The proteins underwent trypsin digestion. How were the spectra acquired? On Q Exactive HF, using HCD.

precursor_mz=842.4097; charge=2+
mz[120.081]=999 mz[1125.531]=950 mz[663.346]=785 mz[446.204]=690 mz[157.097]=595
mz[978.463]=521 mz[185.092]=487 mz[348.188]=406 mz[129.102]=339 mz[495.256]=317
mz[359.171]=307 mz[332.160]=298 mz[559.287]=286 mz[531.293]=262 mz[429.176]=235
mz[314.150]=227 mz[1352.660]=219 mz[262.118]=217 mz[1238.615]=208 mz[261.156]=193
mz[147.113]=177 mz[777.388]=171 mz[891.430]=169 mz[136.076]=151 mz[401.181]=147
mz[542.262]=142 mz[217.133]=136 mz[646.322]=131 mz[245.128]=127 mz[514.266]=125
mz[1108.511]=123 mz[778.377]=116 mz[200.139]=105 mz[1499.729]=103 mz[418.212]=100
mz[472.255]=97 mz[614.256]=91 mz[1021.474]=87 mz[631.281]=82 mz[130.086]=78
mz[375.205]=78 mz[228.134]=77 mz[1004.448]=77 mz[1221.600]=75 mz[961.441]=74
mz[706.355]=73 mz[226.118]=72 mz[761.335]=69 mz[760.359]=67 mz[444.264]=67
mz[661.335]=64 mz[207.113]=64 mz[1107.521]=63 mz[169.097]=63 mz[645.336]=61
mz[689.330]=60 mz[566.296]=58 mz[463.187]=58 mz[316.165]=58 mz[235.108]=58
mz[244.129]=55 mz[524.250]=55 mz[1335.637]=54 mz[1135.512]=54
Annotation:
- y1 +K, 147.113
- y2 +N, 261.156
- y3 +S, 348.188
- y4 +F, 495.256
- y5 +A, 566.296
- y6 +P, 663.346
- y7 +N, 777.388
- y8 +N, 891.430
- y9 +S, 978.463
- y10 +F, 1125.531
- y11 +I, 1238.615
- y12 +N, 1352.660
- y13 +F, 1499.729
- b2 +SP, 185.092
- b3 +F, 332.160
- b4 +N, 446.204
- b5 +I, 559.287
- b6 +F, 706.355
- b9 +SNN, 1021.474
- y1-H2O, 129.102
- y1-NH3, 130.086
- y2-NH3, 244.129
- y6-H2O, 645.336
- y6-NH3, 646.322
- y7-NH3, 760.359
- y9-NH3, 961.441
- y10-H2O, 1107.521
- y10-NH3, 1108.511
- y11-NH3, 1221.600
- y12-NH3, 1335.637
- b3-H2O, 314.150
- b4-NH3, 429.176
- b5-NH3, 542.262
- b6-NH3, 689.330
- b9-NH3, 1004.448
- a2, 157.097
- a4, 418.212
- a5, 531.293
- internal-PA, 169.097
- internal-NI-CO, 200.139
- internal-FS-CO, 207.113
- internal-PF-CO, 217.133
- internal-NI, 228.134
- internal-FS, 235.108
- internal-PF, 245.128
- internal-FN, 262.118
- internal-PAF, 316.165
- internal-PFN, 359.171
- internal-FNI, 375.205
- internal-PFNI, 472.255
- imm F, 120.081
Peptide matches: {"SPFNIFSNNPAFSNK": 0.99}
Precursor mass error: -0.3 ppm; Intensity explained: 91%; Bonds covered: 13 of 14; Neutral mass: 1682.805 Da